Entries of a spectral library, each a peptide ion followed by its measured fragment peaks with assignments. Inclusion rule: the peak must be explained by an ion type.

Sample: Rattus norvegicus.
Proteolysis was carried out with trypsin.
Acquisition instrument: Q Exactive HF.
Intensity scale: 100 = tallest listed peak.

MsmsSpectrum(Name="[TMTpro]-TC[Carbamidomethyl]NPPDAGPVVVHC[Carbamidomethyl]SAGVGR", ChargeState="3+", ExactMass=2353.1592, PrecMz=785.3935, data=[(110.071,15,"imm(H)"),(155.081,4,"internal GP"),(169.133,12,"internal PV-CO"),(175.119,5,"y1"),(197.128,6,"internal PV"),(232.140,4,"y2"),(237.134,3,"internal VH"),(254.150,4,"internal GPV"),(296.195,6,"internal PVV"),(298.097,3,"internal HC[Carbamidomethyl]"),(305.214,3,"intact tag"),(310.140,15,"internal PPD"),(381.177,6,"internal PPDA"),(388.230,4,"y4"),(406.262,9,"b1"),(438.198,9,"internal PPDAG"),(459.267,4,"y5"),(535.252,2,"internal PPDAGP"),(538.299,2,"a2"),(546.299,14,"y6"),(566.292,15,"b2"),(652.340,10,"a3"),(663.309,2,"b3-NH3"),(680.336,100,"b3"),(706.330,43,"y7"),(777.388,9,"b4"),(826.362,4,"y8-NH3"),(843.388,95,"y8"),(942.457,63,"y9"),(972.442,6,"b6-NH3"),(989.468,23,"b6"),(1041.526,40,"y10"),(1043.476,5,"b7-NH3"),(1060.505,25,"b7"),(1100.505,8,"b8-NH3"),(1117.526,49,"b8"),(1140.594,11,"y11"),(1214.579,7,"b9"),(1237.647,39,"y12"),(1294.668,35,"y13"),(1313.649,5,"b10"),(1365.706,26,"y14"),(1412.715,4,"b11"),(1480.733,11,"y15"),(1511.786,4,"b12"),(1577.785,30,"y16"),(1656.823,5,"y17-H2O"),(1674.837,50,"y17")])
Chance of being right: 0.99

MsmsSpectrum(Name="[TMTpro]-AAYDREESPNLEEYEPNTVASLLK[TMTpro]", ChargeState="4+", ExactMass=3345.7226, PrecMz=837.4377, data=[(136.076,7,"imm(Y)"),(173.128,2,"internal TV-CO"),(184.108,1,"internal PN-CO"),(198.087,1,"internal NT-H2O"),(201.123,1,"internal TV"),(212.103,6,"internal PN"),(216.098,1,"internal NT"),(293.113,1,"internal EY"),(295.140,12,"internal PNT-H2O"),(305.214,2,"intact tag"),(313.150,8,"internal PNT"),(376.251,1,"b1"),(412.219,1,"internal SPNL"),(451.320,25,"y1"),(564.404,31,"y2"),(677.488,6,"y3"),(725.379,1,"b4"),(764.520,12,"y4"),(817.547,2,"y5-H2O"),(835.557,13,"y5"),(934.625,2,"y6"),(1139.565,4,"b7"),(1207.058,1,"b18(2+)"),(1207.563,2,"b18(2+) isotope"),(1226.597,6,"b8"),(1246.769,1,"y9"),(1437.693,12,"b10"),(1522.782,3,"a11"),(1550.777,13,"b11"),(1651.826,2,"a12"),(1662.796,1,"b12-NH3"),(1679.818,23,"b12"),(1780.866,5,"a13"),(1790.842,2,"b13-H2O"),(1808.861,47,"b13"),(1943.930,5,"a14"),(1953.908,2,"b14-H2O"),(1971.925,26,"b14"),(2072.973,11,"a15"),(2082.951,6,"b15-H2O"),(2100.966,100,"b15"),(2312.063,5,"b17"),(2395.099,10,"b18-H2O"),(2413.111,4,"b18"),(2652.238,2,"b21-H2O")])
Chance of being right: 0.99